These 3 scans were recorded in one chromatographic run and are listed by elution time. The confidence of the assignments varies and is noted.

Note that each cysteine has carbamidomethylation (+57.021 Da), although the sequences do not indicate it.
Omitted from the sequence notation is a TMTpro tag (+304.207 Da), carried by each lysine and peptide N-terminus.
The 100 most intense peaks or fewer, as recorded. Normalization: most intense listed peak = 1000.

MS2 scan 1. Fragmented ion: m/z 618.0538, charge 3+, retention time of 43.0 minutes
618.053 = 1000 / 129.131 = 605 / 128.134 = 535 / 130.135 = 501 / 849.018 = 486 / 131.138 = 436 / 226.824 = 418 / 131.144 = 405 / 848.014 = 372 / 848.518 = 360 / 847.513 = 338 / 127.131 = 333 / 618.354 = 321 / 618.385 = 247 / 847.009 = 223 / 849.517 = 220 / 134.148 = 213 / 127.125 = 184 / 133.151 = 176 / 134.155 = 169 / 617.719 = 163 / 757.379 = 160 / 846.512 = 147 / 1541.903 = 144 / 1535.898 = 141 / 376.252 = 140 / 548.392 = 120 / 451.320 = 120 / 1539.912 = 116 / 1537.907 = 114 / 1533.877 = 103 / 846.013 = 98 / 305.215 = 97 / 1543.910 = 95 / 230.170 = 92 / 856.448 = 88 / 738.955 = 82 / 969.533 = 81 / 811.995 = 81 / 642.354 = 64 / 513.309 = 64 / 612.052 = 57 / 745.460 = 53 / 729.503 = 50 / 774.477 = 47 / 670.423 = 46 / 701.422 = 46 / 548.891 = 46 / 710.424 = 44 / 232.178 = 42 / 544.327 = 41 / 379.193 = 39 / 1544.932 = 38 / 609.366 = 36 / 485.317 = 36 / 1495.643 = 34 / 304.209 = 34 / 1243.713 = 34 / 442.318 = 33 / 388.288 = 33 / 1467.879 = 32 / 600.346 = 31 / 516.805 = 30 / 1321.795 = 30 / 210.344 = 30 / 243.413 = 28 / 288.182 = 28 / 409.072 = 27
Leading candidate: AHEDVIKK
Certainty: 50%
Also possible: AHEDVLKK (50%)
The I/L forms fit the peaks equally well.
Matched peaks (best match):
618.053 prec^3
129.131 tag reporter
128.134 tag reporter
130.135 tag reporter
131.138 tag reporter
131.144 tag reporter
127.131 tag reporter
618.385 prec^3 13C
134.148 tag reporter
127.125 tag reporter
133.151 tag reporter
134.155 tag reporter
757.379 b4
376.252 b1
548.392 y4^2
451.320 y1
305.215 whole tag
856.448 b5
738.955 y7^2
969.533 b6
642.354 b3
513.309 b2
612.052 prec-H2O^3
670.423 y6^2
701.422 b7^2
548.891 y4^2 13C
379.193 b4^2
485.317 a2
442.318 y2^2

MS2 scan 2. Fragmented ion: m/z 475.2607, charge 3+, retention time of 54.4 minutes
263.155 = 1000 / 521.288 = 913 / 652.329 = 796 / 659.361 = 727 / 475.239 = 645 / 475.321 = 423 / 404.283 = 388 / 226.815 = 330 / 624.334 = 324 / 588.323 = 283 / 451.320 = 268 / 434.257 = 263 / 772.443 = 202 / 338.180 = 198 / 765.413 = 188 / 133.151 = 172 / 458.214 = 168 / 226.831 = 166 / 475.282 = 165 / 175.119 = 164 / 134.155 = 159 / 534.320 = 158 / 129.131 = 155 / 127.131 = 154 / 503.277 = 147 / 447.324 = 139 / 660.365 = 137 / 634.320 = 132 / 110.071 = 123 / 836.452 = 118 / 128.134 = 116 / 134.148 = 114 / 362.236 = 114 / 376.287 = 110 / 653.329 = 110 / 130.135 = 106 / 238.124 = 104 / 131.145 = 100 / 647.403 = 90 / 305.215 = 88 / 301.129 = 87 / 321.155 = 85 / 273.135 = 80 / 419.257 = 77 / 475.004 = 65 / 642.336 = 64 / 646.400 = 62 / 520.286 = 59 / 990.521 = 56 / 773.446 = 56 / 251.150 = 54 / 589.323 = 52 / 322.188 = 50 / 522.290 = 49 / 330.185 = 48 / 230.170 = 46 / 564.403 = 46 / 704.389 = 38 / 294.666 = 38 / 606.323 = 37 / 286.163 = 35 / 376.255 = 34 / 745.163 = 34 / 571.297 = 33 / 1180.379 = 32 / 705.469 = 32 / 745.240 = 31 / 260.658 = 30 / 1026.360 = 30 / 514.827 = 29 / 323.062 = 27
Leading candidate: ESMIAIHYR
Certainty: 99%
Formula: C57[13C]7H103N15[15N]2O17S
Matched intensity: 60%
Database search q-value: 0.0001
Matched peaks:
521.288 b2
652.329 b3
659.361 y5
624.334 a3
588.323 y4
434.257 b1
772.443 y6
338.180 y2
765.413 b4
133.151 tag reporter
458.214 y3-NH3
175.119 y1
134.155 tag reporter
129.131 tag reporter
127.131 tag reporter
503.277 b2-H2O
660.365 y5 13C
634.320 b3-H2O
110.071 imm. H
836.452 b5
128.134 tag reporter
134.148 tag reporter
653.329 b3 13C
130.135 tag reporter
238.124 y3^2
131.145 tag reporter
305.215 whole tag
301.129 int(HY)
321.155 y2-NH3
273.135 int(HY-CO)
642.336 y5-NH3
990.521 y8
773.446 y6 13C
251.150 int(IH)
589.323 y4 13C
322.188 int(AIH)
522.290 b2 13C
330.185 y5^2
294.666 y4^2
571.297 y4-NH3

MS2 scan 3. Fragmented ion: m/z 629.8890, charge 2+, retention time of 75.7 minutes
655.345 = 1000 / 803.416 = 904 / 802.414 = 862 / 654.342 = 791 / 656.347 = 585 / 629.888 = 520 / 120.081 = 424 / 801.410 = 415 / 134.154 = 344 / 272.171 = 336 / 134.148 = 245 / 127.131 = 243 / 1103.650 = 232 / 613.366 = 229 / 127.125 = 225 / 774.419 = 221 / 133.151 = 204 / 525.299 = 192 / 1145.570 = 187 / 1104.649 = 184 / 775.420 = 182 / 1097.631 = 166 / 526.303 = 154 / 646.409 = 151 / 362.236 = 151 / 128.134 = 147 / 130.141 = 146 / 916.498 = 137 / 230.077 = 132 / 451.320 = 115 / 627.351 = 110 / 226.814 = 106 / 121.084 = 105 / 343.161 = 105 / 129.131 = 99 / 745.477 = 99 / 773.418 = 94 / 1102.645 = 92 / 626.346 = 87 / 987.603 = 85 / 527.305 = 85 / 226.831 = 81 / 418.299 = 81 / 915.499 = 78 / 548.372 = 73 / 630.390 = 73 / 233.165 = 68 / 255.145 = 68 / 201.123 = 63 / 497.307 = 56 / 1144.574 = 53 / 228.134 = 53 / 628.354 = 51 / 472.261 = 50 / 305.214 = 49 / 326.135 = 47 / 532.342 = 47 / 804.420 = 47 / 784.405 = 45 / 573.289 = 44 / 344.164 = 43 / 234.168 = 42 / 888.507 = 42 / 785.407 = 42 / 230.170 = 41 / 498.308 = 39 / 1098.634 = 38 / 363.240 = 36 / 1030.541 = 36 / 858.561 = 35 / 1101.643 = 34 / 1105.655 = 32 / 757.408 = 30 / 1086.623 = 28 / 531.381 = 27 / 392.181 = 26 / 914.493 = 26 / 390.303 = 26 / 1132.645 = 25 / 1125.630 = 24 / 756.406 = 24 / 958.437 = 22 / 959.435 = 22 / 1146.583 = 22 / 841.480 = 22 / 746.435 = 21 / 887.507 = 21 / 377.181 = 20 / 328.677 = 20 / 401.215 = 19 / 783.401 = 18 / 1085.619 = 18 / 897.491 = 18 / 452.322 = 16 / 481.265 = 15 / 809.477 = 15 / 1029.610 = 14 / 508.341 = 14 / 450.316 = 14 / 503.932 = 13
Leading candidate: IIDVIEPR
Certainty: 90%
Formula: C51[13C]7H100N12[15N]2O16
Matched intensity: 27%
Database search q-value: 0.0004
Matched peaks:
629.888 prec^2
134.154 tag reporter
272.171 y2
134.148 tag reporter
127.131 tag reporter
613.366 y5
127.125 tag reporter
133.151 tag reporter
646.409 b3
128.134 tag reporter
130.141 tag reporter
129.131 tag reporter
745.477 b4
987.603 b6
418.299 b1
630.390 prec^2 13C
255.145 y2-NH3
305.214 whole tag
858.561 b5
531.381 b2
390.303 a1
841.480 y7
401.215 y3

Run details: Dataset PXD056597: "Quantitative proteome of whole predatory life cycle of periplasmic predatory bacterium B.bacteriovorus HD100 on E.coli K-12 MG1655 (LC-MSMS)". Organism: Bdellovibrio bacteriovorus HD100. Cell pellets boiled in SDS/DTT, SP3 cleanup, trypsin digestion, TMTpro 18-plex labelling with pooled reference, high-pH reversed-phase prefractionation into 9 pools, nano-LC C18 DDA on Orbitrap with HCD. Experimental condition: strain: HD100 and K-12 MG1655; material: cell pellet; genotype: wild type; medium: Ca/HEPES buffer. The digesting enzyme was trypsin. The experiment used Orbitrap Fusion Lumos as its mass spectrometer.